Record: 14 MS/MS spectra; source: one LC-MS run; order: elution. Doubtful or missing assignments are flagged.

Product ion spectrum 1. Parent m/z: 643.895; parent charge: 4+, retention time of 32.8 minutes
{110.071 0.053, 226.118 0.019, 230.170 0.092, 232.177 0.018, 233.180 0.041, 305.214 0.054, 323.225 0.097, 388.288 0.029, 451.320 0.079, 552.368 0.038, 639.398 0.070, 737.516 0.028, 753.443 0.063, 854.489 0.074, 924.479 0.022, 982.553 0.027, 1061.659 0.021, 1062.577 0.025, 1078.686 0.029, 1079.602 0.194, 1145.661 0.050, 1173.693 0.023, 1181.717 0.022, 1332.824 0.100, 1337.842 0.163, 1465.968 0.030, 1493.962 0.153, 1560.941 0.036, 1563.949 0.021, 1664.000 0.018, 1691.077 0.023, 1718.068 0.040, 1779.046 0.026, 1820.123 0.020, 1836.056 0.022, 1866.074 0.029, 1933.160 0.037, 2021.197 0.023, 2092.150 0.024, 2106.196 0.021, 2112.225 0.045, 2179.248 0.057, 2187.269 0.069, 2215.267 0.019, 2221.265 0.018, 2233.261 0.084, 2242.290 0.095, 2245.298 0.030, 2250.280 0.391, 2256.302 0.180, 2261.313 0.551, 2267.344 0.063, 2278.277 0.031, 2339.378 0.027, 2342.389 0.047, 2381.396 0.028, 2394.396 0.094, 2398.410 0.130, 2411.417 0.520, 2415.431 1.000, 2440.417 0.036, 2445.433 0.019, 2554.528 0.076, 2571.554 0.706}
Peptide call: (+304.21)-K(+304.21)AD(-18.01)GVK(+304.21)PQTNSTK(+304.21)
Conf.: 0.35
Fragment assignments: 305.214 [cleaved tag] | 451.320 [y1] | 552.368 [y2] | 639.398 [y3] | 737.516 [b1] | 753.443 [y4] | 854.489 [y5] | 982.553 [y6] | 1061.659 [b5] | 1062.577 [y7-NH3] | 1079.602 [y7] | 1465.968 [a6] | 1493.962 [b6] | 1820.123 [b9] | 1836.056 [y12] | 2021.197 [b11]

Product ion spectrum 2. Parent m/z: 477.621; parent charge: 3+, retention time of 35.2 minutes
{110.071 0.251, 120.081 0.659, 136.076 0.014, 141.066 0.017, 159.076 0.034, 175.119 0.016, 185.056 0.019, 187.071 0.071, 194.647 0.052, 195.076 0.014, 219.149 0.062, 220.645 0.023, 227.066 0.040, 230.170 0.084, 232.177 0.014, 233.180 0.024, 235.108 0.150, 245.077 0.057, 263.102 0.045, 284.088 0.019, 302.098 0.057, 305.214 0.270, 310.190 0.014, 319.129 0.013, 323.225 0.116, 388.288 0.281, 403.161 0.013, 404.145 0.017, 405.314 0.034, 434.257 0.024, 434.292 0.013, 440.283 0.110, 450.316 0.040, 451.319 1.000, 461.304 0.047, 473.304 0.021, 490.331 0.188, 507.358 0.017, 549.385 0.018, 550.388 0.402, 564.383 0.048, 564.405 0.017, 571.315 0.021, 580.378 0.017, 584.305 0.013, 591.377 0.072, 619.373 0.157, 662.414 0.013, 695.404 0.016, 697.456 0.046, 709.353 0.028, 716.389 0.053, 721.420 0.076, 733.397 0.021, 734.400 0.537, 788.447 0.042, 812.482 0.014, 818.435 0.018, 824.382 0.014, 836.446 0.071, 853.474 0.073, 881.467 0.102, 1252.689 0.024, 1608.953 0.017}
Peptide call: K(+304.21)GEDFVK(+304.21)
Conf.: 0.60
Could also be: (+304.21)-KGEDFVK(+304.21) (0.15)
Positional isomers that this scan does not fully resolve.
Fragment assignments (best match): 120.081 [immonium F] | 159.076 [int(GE-CO)] | 187.071 [int(GE)] | 227.066 [int(ED-H2O)] | 235.108 [int(DF-CO)] | 245.077 [int(ED)] | 263.102 [int(DF)] | 284.088 [int(GED-H2O)] | 302.098 [int(GED)] | 305.214 [cleaved tag] | 310.190 [b3 2+] | 405.314 [a1] | 434.292 [y1-NH3] | 451.319 [y1] | 473.304 [b2-NH3] | 490.331 [b2] | 550.388 [y2] | 591.377 [a3] | 619.373 [b3] | 697.456 [y3] | 716.389 [b4-H2O] | 734.400 [b4] | 812.482 [y4] | 853.474 [a5] | 881.467 [b5]

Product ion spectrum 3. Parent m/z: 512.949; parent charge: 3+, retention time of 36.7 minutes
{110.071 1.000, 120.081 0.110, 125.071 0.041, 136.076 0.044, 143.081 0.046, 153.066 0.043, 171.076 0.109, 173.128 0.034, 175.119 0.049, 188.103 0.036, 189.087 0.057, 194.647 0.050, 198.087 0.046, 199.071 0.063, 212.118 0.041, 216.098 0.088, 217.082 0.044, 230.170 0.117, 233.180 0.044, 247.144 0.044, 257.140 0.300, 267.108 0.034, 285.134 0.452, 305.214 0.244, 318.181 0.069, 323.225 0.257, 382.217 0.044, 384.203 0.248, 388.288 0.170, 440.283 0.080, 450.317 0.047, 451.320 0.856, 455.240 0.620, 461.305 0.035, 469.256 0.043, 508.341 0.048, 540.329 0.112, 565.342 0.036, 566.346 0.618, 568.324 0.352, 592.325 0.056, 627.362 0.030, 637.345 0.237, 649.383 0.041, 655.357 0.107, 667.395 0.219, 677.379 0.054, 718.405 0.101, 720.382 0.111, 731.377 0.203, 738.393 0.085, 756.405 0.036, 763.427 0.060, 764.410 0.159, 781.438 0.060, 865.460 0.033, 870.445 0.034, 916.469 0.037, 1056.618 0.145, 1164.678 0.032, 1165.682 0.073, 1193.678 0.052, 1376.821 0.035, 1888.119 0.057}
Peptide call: HFVALSTNTDK(+304.21)
Conf.: 0.99
Fragment assignments: 110.071 [immonium H] | 120.081 [immonium F] | 171.076 [int(ST-H2O)] | 188.103 [int(TN-CO)] | 189.087 [int(ST)] | 198.087 [int(TN-H2O)] | 199.071 [int(TD-H2O)] | 216.098 [int(TN)] | 217.082 [int(TD)] | 247.144 [int(FV)] | 257.140 [a2] | 285.134 [b2] | 305.214 [cleaved tag] | 318.181 [int(FVA)] | 382.217 [y4-H2O 2+] | 384.203 [b3] | 451.320 [y1] | 455.240 [b4] | 540.329 [a5] | 566.346 [y2] | 568.324 [b5] | 627.362 [a6] | 637.345 [b6-H2O] | 649.383 [y3-H2O] | 655.357 [b6] | 667.395 [y3] | 738.393 [b7-H2O] | 756.405 [b7] | 763.427 [y4-H2O] | 764.410 [y4-NH3] | 781.438 [y4] | 865.460 [y5-NH3] | 870.445 [b8]

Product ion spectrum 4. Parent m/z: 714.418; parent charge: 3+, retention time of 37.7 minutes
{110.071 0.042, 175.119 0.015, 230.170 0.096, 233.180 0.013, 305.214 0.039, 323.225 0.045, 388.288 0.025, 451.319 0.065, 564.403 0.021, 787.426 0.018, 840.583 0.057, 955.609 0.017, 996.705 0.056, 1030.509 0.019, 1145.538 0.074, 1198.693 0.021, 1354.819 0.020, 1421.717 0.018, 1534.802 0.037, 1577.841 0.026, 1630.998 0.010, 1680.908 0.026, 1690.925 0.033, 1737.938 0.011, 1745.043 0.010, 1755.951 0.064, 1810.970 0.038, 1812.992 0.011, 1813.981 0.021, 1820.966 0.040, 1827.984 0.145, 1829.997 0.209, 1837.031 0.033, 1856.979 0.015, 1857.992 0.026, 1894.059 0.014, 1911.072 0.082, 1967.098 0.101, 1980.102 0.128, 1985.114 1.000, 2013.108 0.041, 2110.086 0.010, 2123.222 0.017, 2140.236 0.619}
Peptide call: (+304.21)-EVDNFVDK(+304.21)LK(+304.21) and a sodium ion in place of a proton (+21.982 Da), position not fixed by the fragments
Conf.: 0.40
Fragment assignments: 305.214 [cleaved tag] | 451.319 [y1] | 564.403 [y2] | 996.705 [y3] | 1030.509 [b6] | 1145.538 [b7] | 1577.841 [b8] | 1690.925 [b9]

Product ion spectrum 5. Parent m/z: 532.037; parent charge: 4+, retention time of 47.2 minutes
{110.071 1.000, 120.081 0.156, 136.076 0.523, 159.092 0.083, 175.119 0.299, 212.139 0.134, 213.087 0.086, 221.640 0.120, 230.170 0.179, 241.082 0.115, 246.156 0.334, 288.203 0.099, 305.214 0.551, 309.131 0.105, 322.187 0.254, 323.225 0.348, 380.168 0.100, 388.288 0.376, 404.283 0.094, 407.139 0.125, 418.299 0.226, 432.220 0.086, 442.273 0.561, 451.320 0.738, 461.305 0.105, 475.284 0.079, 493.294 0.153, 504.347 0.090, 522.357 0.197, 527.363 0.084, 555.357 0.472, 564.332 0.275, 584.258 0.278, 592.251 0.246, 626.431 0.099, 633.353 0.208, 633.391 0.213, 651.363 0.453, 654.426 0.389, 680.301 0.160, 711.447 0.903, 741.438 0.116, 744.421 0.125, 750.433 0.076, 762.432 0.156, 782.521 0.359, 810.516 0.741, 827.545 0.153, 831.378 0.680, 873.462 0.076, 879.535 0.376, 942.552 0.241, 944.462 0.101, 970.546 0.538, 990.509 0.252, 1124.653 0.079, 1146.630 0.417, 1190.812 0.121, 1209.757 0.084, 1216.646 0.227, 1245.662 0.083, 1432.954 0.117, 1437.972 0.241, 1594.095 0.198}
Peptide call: (+304.21)-HLVGVC(+57.02)YTEEE(-18.01)AK(+304.21)
Conf.: 0.70
Could also be: (+304.21)-HLVGVC(+57.02)YTEE(-18.01)EAK(+304.21) (0.20)
Positional isomers that this scan does not fully resolve.
Fragment assignments (best match): 110.071 [immonium H] | 136.076 [immonium Y] | 213.087 [int(EE(-18.01)-CO)] | 221.640 [b1 2+] | 241.082 [int(EE(-18.01))] | 305.214 [cleaved tag] | 442.273 [b1] | 451.320 [y1] | 504.347 [y2-H2O] | 522.357 [y2] | 527.363 [a2] | 555.357 [b2] | 626.431 [a3] | 633.391 [y3] | 654.426 [b3] | 711.447 [b4] | 744.421 [y4-H2O] | 762.432 [y4] | 782.521 [a5] | 810.516 [b5] | 873.462 [y5-H2O] | 942.552 [a6] | 970.546 [b6] | 1216.646 [b8-H2O]

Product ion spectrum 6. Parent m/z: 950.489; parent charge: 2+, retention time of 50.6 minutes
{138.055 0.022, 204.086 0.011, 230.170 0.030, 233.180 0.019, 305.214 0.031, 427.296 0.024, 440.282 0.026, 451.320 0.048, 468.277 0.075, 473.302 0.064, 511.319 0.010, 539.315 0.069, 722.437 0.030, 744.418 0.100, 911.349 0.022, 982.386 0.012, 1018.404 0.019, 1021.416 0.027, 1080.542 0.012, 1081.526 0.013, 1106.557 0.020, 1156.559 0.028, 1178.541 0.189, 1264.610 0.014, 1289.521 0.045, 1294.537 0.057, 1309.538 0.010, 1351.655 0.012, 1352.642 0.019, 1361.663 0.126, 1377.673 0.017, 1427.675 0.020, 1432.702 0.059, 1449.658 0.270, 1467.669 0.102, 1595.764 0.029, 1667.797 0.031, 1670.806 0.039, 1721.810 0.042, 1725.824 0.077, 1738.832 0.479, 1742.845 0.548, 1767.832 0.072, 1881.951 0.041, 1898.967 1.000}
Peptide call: (+304.21)-YAPGYNADVGDK(+304.21) with a sodium ion in place of a proton (+21.982 Da); the site is not settled
Conf.: 0.40
Fragment assignments: 305.214 [cleaved tag] | 440.282 [a1] | 451.320 [y1] | 468.277 [b1] | 511.319 [a2] | 539.315 [b2] | 722.437 [y4] | 1178.541 [b8] | 1264.610 [y9] | 1361.663 [y10] | 1432.702 [y11] | 1449.658 [b11]

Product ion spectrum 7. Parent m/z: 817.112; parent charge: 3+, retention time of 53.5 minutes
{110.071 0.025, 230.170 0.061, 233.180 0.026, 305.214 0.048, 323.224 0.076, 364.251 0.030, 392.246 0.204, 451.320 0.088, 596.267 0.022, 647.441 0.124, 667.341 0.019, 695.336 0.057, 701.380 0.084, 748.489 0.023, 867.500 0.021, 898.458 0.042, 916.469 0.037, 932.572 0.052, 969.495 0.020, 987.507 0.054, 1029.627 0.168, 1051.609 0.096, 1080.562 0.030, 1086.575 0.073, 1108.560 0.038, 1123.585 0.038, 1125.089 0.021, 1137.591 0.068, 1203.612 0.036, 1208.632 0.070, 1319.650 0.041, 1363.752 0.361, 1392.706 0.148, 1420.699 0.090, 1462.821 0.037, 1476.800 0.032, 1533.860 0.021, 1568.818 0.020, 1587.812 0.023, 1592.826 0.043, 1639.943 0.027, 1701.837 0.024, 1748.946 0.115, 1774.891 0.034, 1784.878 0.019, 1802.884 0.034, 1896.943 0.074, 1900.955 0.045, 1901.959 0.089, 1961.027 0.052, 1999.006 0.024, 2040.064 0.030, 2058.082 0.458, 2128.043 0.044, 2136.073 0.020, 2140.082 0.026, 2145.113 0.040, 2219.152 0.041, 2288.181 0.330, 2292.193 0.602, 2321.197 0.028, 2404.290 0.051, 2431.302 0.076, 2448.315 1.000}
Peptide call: no confident match

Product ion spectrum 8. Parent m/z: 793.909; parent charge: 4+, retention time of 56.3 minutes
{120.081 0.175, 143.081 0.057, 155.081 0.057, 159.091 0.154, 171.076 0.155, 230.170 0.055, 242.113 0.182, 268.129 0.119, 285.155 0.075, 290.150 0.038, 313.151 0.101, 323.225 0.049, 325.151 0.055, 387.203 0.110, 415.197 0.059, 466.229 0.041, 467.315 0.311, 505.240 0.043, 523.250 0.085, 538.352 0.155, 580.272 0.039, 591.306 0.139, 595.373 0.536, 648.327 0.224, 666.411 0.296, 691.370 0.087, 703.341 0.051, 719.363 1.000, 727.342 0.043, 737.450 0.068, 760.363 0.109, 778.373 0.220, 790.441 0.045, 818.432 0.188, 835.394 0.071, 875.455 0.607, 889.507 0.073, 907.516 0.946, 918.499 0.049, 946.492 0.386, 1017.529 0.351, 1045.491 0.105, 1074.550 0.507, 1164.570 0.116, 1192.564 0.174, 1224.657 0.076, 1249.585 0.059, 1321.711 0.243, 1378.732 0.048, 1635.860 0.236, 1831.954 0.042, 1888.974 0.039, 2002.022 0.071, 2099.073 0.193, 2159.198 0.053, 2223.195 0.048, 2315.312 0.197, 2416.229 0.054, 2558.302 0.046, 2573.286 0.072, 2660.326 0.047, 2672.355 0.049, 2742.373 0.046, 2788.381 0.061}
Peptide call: not identified

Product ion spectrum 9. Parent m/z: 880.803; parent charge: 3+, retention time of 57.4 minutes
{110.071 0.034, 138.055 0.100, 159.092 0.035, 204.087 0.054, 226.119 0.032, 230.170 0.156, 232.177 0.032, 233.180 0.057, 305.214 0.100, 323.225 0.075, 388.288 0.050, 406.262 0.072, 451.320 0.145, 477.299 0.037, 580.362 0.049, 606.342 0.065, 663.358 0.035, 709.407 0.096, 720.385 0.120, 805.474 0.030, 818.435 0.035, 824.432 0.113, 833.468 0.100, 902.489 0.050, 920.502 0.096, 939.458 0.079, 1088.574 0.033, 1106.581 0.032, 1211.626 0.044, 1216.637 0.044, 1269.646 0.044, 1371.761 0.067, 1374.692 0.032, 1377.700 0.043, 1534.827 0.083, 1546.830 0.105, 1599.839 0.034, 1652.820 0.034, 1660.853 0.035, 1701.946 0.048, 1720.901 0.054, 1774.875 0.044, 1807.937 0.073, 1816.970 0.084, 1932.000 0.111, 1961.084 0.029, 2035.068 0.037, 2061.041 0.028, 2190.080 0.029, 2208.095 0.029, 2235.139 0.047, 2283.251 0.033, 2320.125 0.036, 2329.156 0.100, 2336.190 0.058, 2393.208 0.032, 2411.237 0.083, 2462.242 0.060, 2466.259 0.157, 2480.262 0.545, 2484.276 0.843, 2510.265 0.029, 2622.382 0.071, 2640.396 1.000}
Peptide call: (+304.21)-TAENLSWYK(+304.21)DDEEK(+304.21)
Conf.: 0.99
Fragment assignments: 159.092 [immonium W] | 305.214 [cleaved tag] | 406.262 [b1] | 451.320 [y1] | 477.299 [b2] | 580.362 [y2] | 606.342 [b3] | 709.407 [y3] | 720.385 [b4] | 805.474 [a5] | 824.432 [y4] | 833.468 [b5] | 902.489 [b6-H2O] | 920.502 [b6] | 939.458 [y5] | 1088.574 [b7-H2O] | 1106.581 [b7] | 1269.646 [b8] | 1371.761 [y6] | 1534.827 [y7] | 1701.946 [b9] | 1720.901 [y8] | 1807.937 [y9] | 1816.970 [b10] | 1932.000 [b11] | 2035.068 [y11] | 2061.041 [b12] | 2190.080 [b13] | 2235.139 [y13] | 2640.396 [parent]

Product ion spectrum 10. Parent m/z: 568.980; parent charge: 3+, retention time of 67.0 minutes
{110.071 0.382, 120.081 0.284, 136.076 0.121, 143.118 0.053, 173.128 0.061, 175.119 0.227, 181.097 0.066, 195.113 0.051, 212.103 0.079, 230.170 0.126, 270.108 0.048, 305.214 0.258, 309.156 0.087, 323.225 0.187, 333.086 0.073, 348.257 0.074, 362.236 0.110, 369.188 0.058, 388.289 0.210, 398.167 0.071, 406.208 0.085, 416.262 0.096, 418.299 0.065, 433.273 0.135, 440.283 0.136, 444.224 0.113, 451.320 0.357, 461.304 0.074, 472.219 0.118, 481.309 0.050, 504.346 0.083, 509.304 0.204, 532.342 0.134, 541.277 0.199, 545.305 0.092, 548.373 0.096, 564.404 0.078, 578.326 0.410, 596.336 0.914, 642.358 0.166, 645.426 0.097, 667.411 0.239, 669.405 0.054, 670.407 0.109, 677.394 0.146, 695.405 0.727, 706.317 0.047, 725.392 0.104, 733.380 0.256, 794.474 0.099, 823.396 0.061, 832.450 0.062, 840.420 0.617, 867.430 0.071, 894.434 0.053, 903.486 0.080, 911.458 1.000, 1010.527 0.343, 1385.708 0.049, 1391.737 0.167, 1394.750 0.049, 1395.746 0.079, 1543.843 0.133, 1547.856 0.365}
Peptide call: (+304.21)-GFSVVADT(-18.01)PELQR
Conf.: 0.80
Could also be: (+304.21)-GFSVVAD(-18.01)TPELQR (0.10)
Positional isomers that this scan does not fully resolve.
Fragment assignments (best match): 120.081 [immonium F] | 175.119 [y1] | 181.097 [int(T(-18.01)P)] | 270.108 [int(ADT(-18.01))] | 305.214 [cleaved tag] | 362.236 [b1] | 416.262 [y3] | 481.309 [a2] | 509.304 [b2] | 545.305 [y4] | 578.326 [b3-H2O] | 596.336 [b3] | 642.358 [y5] | 667.411 [a4] | 677.394 [b4-H2O] | 695.405 [b4] | 725.392 [y6] | 794.474 [b5] | 823.396 [y7-NH3] | 840.420 [y7] | 894.434 [y8-NH3] | 911.458 [y8] | 1010.527 [y9]

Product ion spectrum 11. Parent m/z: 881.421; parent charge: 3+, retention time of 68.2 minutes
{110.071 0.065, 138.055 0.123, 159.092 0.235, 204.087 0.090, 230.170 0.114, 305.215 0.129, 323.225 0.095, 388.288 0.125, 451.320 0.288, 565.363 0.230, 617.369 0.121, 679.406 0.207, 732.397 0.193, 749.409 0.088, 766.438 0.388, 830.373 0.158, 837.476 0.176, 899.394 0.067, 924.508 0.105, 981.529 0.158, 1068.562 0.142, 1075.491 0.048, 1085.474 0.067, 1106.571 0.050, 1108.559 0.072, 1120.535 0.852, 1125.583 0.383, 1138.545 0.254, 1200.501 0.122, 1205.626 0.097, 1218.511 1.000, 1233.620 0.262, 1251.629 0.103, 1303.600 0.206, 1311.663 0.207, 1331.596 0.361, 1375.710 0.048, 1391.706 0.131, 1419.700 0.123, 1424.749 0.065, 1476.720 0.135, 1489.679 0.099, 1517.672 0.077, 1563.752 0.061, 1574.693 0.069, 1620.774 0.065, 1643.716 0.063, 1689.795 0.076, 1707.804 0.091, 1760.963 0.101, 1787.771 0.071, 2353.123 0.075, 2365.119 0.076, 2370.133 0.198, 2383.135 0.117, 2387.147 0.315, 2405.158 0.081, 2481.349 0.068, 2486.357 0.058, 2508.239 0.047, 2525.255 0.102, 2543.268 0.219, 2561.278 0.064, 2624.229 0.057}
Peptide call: (+304.21)-RS(+79.97)SDSWDIWGSGSASNNK(+304.21)
Conf.: 0.40
Could also be: (+304.21)-RSS(+79.97)DSWDIWGSGSASNNK(+304.21) (0.30)
Positional isomers that this scan does not fully resolve.
Fragment assignments (best match): 159.092 [immonium W] | 305.215 [cleaved tag] | 451.320 [y1] | 565.363 [y2] | 617.369 [b3-H3PO4] | 679.406 [y3] | 732.397 [b4-H3PO4] | 749.409 [y4-NH3] | 766.438 [y4] | 830.373 [b4] | 837.476 [y5] | 899.394 [b5-H2O] | 924.508 [y6] | 981.529 [y7] | 1068.562 [y8] | 1085.474 [b6-H2O] | 1108.559 [y9-NH3] | 1120.535 [b7-H3PO4] | 1125.583 [y9] | 1200.501 [b7-H2O] | 1218.511 [b7] | 1233.620 [b8-H3PO4] | 1303.600 [a8] | 1311.663 [y10] | 1331.596 [b8] | 1419.700 [b9-H3PO4] | 1424.749 [y11] | 1476.720 [b10-H3PO4] | 1489.679 [a9] | 1517.672 [b9] | 1563.752 [b11-H3PO4] | 1574.693 [b10] | 1620.774 [b12-H3PO4] | 1643.716 [b11-H2O] | 1707.804 [b13-H3PO4] | 1787.771 [b13-H2O]

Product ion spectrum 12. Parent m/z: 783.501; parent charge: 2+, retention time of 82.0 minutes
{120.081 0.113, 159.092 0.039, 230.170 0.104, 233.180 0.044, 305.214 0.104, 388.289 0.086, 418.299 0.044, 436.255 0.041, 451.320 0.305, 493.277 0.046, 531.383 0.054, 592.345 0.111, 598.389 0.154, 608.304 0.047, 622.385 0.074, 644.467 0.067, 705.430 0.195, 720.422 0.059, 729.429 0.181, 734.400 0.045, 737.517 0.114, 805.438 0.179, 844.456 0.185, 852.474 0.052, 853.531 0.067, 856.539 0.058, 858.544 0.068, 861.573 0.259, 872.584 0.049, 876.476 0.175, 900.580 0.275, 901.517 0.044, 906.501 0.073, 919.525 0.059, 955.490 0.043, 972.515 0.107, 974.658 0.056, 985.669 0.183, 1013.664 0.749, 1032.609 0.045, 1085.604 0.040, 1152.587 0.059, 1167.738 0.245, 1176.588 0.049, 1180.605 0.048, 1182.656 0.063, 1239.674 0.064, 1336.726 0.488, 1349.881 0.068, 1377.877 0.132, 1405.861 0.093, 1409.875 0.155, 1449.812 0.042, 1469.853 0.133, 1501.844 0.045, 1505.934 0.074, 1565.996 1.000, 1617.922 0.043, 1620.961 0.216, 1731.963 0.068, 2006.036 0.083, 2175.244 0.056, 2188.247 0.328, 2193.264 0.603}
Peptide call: (+304.21)-MGVIPTLVK(+304.21)
Conf.: 0.70
Fragment assignments: 305.214 [cleaved tag] | 436.255 [b1] | 451.320 [y1] | 493.277 [b2] | 592.345 [b3] | 705.430 [b4] | 861.573 [y5] | 974.658 [y6] | 1565.996 [parent]

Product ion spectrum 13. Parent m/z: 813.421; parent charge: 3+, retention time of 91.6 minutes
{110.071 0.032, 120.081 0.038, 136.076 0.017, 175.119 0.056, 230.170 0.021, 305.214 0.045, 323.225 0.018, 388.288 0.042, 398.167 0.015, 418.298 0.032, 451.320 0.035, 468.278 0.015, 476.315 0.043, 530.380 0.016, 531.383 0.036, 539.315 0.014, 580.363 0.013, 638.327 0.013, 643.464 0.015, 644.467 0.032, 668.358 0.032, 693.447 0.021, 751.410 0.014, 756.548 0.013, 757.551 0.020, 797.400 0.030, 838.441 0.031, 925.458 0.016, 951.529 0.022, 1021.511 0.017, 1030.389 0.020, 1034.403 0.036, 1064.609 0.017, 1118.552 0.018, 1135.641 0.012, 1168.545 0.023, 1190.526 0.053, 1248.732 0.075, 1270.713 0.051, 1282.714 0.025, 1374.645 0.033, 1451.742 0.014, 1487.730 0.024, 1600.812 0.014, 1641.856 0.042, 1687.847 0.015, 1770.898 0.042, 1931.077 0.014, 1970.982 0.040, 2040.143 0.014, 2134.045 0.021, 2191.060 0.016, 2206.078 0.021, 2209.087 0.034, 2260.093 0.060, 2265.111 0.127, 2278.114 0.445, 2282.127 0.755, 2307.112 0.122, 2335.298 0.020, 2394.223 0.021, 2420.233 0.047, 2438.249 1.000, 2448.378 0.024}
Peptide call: (+304.21)-YAEEQQDLALLSISTFQR and a sodium ion in place of a proton (+21.982 Da), position not fixed by the fragments
Conf.: 0.90
Fragment assignments: 120.081 [immonium F] | 136.076 [immonium Y] | 175.119 [y1] | 305.214 [cleaved tag] | 468.278 [b1] | 539.315 [b2] | 638.327 [y5] | 668.358 [b3] | 751.410 [y6] | 797.400 [b4] | 838.441 [y7] | 925.458 [b5] | 951.529 [y8] | 1064.609 [y9] | 1135.641 [y10] | 1190.526 [b7] | 1248.732 [y11] | 1374.645 [b9] | 1487.730 [b10] | 1600.812 [b11] | 1641.856 [y14] | 1687.847 [b12] | 1770.898 [y15] | 1970.982 [y17] | 2438.249 [parent]

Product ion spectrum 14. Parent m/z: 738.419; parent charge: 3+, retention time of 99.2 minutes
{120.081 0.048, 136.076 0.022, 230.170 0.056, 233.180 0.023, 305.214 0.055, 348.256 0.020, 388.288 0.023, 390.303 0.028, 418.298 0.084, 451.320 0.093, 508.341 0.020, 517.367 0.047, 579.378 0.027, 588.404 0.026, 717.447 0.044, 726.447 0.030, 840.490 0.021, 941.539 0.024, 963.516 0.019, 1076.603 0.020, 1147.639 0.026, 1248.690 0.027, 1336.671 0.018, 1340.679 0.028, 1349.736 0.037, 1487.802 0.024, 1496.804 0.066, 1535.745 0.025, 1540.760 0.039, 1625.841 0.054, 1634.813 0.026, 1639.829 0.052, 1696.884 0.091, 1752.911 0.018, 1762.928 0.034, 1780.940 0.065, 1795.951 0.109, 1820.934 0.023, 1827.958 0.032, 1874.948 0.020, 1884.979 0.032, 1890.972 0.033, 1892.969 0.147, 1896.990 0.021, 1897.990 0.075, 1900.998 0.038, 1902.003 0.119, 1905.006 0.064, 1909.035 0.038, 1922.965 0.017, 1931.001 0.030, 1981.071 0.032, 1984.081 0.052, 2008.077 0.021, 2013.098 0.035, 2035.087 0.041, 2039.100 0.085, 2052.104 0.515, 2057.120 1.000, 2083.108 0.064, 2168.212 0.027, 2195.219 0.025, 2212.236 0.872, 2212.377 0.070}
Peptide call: unidentified

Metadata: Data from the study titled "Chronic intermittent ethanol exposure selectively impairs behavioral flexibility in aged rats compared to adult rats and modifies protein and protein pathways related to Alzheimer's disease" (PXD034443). The material is from Rattus norvegicus. Conditions of this sample: material: hippocampus; time: young adult (8 weeks old at start); tmt mix: ethanol gavage and water gavage rats; fraction: 23. Enzyme used for proteolysis: trypsin. Acquisition was done on Q Exactive HF.